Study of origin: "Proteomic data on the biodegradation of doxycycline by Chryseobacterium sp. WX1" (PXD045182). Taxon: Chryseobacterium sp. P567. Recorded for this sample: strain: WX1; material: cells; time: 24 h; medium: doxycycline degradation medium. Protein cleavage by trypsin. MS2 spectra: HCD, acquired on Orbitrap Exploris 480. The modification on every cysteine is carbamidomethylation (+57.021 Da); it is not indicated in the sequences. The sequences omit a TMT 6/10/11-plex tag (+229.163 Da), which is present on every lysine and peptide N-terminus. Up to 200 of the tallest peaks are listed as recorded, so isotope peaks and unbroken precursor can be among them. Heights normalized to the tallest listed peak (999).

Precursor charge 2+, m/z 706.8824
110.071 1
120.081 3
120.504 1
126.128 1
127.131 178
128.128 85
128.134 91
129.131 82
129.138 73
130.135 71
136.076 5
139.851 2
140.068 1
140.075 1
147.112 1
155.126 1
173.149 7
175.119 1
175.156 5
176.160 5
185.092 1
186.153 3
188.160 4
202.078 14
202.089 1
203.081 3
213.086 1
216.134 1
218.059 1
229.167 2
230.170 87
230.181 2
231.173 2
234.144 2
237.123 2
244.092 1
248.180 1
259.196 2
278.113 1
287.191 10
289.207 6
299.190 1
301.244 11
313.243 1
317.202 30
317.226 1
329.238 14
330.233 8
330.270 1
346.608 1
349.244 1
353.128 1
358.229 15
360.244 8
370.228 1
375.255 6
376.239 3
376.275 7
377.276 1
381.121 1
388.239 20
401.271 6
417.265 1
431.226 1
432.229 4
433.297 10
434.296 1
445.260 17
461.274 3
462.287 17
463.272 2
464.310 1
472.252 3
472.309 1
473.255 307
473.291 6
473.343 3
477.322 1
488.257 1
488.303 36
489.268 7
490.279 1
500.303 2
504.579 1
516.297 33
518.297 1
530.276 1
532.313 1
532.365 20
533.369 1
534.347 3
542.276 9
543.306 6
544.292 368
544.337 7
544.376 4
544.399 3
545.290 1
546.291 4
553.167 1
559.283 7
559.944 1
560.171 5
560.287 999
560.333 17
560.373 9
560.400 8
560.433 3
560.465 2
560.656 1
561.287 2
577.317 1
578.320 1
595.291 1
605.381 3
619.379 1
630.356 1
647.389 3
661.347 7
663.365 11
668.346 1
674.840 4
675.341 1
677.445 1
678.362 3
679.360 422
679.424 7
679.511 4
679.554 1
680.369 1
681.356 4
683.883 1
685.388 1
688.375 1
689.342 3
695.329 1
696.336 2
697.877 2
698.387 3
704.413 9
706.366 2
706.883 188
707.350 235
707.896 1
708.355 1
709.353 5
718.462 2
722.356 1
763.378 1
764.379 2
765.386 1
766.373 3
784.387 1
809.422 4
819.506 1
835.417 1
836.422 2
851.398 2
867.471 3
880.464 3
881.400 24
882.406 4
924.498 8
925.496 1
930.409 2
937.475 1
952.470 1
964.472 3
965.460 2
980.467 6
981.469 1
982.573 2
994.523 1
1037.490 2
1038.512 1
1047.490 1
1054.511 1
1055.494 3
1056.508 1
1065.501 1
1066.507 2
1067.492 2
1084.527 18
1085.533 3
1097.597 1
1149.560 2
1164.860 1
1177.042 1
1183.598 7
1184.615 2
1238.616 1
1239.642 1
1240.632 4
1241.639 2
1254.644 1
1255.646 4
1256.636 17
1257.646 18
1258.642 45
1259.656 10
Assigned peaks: none
Best hit: none found
Neutral mass: 1411.750 Da